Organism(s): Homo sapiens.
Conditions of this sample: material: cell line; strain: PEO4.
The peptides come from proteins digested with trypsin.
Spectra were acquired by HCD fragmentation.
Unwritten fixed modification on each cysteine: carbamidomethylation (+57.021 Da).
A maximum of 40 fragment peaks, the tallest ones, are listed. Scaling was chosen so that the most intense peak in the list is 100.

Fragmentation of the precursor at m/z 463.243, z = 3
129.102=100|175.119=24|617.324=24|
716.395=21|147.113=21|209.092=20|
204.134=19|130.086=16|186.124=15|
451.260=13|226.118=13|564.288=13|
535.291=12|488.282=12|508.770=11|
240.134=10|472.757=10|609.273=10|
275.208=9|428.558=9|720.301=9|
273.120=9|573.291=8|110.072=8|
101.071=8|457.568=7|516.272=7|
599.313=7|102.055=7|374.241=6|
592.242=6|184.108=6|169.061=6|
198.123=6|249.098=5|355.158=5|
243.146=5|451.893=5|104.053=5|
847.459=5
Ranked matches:
  NKEN(deam)GKVENGLGK: 99%
Calculated monoisotopic mass: 1386.7103 Da; Bonds covered: 9 of 12; Organism: Homo sapiens; Stretches of unproven order: N1-K2, G5-K6, G10-L11
Labelled peaks: 102.06 -> immonium E | 129.10 -> y1-18 | 130.09 -> y1-17 | 147.11 -> y1 | 186.12 -> y2-18 | 204.13 -> y2 | 226.12 -> b2-17 | 243.15 -> b2 | 355.16 -> b3-17 | 374.24 -> y4 | 451.26 -> y9(2+) | 457.57 -> parent-17(3+) | 488.28 -> y5 | 508.77 -> y10(2+) | 564.29 -> y11-18(2+) | 573.29 -> y11(2+) | 599.31 -> y6-18 | 617.32 -> y6 | 716.40 -> y7